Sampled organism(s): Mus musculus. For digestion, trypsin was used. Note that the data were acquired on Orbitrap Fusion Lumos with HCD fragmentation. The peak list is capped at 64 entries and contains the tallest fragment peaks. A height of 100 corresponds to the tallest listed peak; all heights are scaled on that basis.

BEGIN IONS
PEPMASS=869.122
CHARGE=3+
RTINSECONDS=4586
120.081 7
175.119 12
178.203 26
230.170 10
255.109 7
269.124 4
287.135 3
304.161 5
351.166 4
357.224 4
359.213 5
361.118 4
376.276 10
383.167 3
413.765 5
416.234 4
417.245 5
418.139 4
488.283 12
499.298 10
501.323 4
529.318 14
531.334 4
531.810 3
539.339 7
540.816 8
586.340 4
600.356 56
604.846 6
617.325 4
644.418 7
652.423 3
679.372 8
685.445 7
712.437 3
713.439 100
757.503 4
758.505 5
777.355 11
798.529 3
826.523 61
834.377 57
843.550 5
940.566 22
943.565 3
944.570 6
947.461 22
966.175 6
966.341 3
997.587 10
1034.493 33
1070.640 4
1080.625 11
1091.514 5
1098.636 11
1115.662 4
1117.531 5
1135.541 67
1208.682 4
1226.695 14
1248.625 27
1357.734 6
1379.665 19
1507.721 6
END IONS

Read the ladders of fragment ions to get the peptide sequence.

The precursor has m/z 869.122 and charge 3+, which gives a neutral mass of 2604.344 Da.

y fragments, read from the C-terminus, starting with one water and one proton (19.018):
y1 175.119: +156.101 = R
y2 304.161: +129.042 = E
y3 417.245: +113.084 = L/I
y4 488.283: +71.038 = A
y5 617.325: +129.042 = E
y6 777.355: +160.030 = C(+57.02)
y7 834.377: +57.022 = G
y8 947.461: +113.084 = L/I
y9 1034.493: +87.032 = S
y10 1135.541: +101.048 = T
y11 1248.625: +113.084 = L/I
y12 1379.665: +131.040 = M
y13 1507.721: +128.056 = Q
Last y ion to whole peptide (MH+): 1097.63 = a gap of unknown composition

b series read N-terminus first; origin at a proton (1.007):
b1 359.213: +358.206 = E with the terminal +229.16
b2 416.234: +57.021 = G
b3 529.318: +113.084 = L/I
b4 600.356: +71.038 = A
b5 713.439: +113.083 = L/I
b6 826.523: +113.084 = L/I
b7 940.566: +114.043 = N
b8 997.587: +57.021 = G
b9 1098.636: +101.049 = T
b10 1226.695: +128.059 = Q
b11 1357.734: +131.039 = M

The match is the peptide (+229.16)-EGLALINGTQMITSLGC(+57.02)EALER. Its calculated mass is 2604.345 Da. The ladders do not distinguish L from I.

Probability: 99%
Interpreted peaks: 175.119 = y1; 230.170 = whole tag; 287.135 = y2-NH3; 304.161 = y2; 359.213 = b1; 361.118 = internal-C(+57.02)EA; 416.234 = b2; 417.245 = y3; 418.139 = internal-GC(+57.02)EA; 488.283 = y4; 501.323 = a3; 529.318 = b3; 600.356 = b4; 617.325 = y5; 685.445 = a5; 713.439 = b5; 777.355 = y6; 798.529 = a6; 826.523 = b6; 834.377 = y7; 940.566 = b7; 947.461 = y8; 997.587 = b8; 1034.493 = y9; 1070.640 = a9; 1080.625 = b9-H2O; 1098.636 = b9; 1117.531 = y10-H2O; 1135.541 = y10; 1208.682 = b10-H2O; 1226.695 = b10; 1248.625 = y11; 1357.734 = b11; 1379.665 = y12; 1507.721 = y13